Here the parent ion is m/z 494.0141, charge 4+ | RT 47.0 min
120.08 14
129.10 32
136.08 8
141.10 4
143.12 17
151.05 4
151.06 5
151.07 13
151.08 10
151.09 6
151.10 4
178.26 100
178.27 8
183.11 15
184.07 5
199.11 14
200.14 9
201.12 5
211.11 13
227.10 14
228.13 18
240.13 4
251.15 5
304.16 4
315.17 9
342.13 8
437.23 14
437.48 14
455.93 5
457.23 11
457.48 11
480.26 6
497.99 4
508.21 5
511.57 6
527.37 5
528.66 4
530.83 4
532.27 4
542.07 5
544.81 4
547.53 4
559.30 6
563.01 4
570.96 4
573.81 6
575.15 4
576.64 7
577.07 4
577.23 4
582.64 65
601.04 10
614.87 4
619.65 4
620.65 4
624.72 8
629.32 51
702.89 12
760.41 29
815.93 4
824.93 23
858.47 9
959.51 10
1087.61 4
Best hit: INPEDGFIKTTKPLDRE, confident, 99%
Modifications: none | Formula: C87H141N23O29 | Calculated monoisotopic mass: 1972.0266 Da | Explained intensity: 45% | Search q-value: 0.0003 | Organism: Homo sapiens | Neutral mass: 1972.027 Da
Identified fragments: {"imm F": 120.08, "a2": 200.14, "b2-NH3": 211.11, "b2": 228.13, "y2": 304.16, "y5 2+": 315.17, "internal PED": 342.13, "y15 4+": 437.23, "y15 4+ 13C": 437.48, "y8 2+": 480.26, "y4": 532.27, "y15 3+": 582.64, "y16 3+": 620.65, "y5": 629.32, "y12 2+": 702.89, "y13 2+": 760.41, "y14-H2O 2+": 815.93, "y14 2+": 824.93, "y7": 858.47, "y8": 959.51, "y9": 1087.61}

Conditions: Species sampled: Homo sapiens. Immunopeptidomics atlas of medulloblastoma: HLA class I and class II peptides were immunoprecipitated from tumors of patients and sequenced by LC-MS/MS to find tumor-associated antigens, compared against a benign immunopeptidome database and integrated with transcriptomic and epigenetic data. Each tumor gives HLA class I and, for some, class II eluates, often with repeated injections. The sample: material: brain tumor tissue; clinical group: medulloblastoma; extract: HLA class II immunoprecipitation (Tü39 and L243). Keep in mind that nobody digested this sample with a protease before measuring it. The instrument in this experiment was Orbitrap Fusion Lumos; ions were fragmented by HCD.